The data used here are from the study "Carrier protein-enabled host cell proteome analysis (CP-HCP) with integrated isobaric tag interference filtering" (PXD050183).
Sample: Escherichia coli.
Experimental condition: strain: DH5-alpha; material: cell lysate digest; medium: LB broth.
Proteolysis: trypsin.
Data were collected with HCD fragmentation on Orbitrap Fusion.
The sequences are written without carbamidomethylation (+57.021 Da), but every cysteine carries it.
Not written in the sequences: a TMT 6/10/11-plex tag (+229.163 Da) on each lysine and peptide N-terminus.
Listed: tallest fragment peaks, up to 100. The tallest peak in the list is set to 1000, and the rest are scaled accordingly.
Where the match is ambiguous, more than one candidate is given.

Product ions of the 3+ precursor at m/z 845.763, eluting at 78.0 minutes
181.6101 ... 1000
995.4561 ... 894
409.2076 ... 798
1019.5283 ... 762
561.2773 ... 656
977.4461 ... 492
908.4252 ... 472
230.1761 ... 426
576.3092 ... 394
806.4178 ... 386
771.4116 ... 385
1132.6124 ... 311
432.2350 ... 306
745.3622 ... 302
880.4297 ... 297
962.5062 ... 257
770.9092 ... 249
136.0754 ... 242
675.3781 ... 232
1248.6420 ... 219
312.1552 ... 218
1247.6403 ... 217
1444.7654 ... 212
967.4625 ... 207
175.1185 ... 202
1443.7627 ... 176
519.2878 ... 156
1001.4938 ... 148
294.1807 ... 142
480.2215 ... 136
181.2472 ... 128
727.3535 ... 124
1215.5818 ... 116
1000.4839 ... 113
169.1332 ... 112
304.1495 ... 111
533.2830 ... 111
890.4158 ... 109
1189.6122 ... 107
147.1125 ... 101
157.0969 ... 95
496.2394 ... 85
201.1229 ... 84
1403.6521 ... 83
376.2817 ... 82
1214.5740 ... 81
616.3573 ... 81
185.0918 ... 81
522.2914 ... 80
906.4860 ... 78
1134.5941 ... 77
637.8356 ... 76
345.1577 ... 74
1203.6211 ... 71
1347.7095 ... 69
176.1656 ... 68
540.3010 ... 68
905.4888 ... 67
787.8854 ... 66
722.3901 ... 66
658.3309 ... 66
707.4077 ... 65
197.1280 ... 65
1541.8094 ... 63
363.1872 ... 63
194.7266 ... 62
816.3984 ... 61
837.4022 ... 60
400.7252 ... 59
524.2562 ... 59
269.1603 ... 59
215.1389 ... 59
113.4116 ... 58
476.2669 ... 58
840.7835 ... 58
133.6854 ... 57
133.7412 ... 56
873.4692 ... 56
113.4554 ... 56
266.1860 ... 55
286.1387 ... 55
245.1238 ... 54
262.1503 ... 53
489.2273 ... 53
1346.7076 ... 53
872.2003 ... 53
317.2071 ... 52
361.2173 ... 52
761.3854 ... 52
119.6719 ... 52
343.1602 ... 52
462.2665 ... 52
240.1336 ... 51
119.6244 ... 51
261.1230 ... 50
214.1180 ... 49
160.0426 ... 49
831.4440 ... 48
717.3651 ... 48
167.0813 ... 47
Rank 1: SDEPSYSPPVDIGGVMVGGTVSR [secure, 99%]
PTMs: only the fixed ones; Formula: C106[13C]4H176N27[15N]O38S; Protein match: NADPH-dependent curcumin reductase (curA, P76113); Residues: 59-81; Taxon: Escherichia coli; Neutral mass: 2534.267 Da
Ions assigned: 175.1185 [y1] | 262.1503 [y2] | 361.2173 [y3] | 462.2665 [y4] | 519.2878 [y5] | 576.3092 [y6] | 675.3781 [y7] | 806.4178 [y8] | 905.4888 [y9] | 962.5062 [y10] | 1019.5283 [y11] | 1132.6124 [y12] | 1247.6403 [y13] | 1346.7076 [y14] | 1443.7627 [y15] | 722.3901 [y15^2+] | 770.9092 [y16^2+] | 561.2773 [b3] | 658.3309 [b4] | 745.3622 [b5] | 908.4252 [b6] | 995.4561 [b7] | 1403.6521 [b11] | 245.1238 [y2-NH3] | 727.3535 [b5-H2O] | 890.4158 [b6-H2O] | 977.4461 [b7-H2O] | 533.2830 [a3] | 717.3651 [a5] | 880.4297 [a6] | 967.4625 [a7] | 157.0969 [GV internal] | 167.0813 [PS-H2O internal] | 169.1332 [PV-CO internal] | 185.0918 [PS internal] | 197.1280 [PV internal] | 201.1229 [TV internal] | 214.1180 [GGV internal] | 286.1387 [DIG internal] | 294.1807 [PPV internal] | 312.1552 [PVD internal] | 343.1602 [DIGG internal] | 345.1577 [GGVM internal] | 409.2076 [PPVD internal] | 522.2914 [PPVDI internal] | 136.0754 [Imm-Y] | 771.4116 [y16^2+ M+1] | 1248.6420 [y13 M+1] | 1347.7095 [y14 M+1] | 1444.7654 [y15 M+1]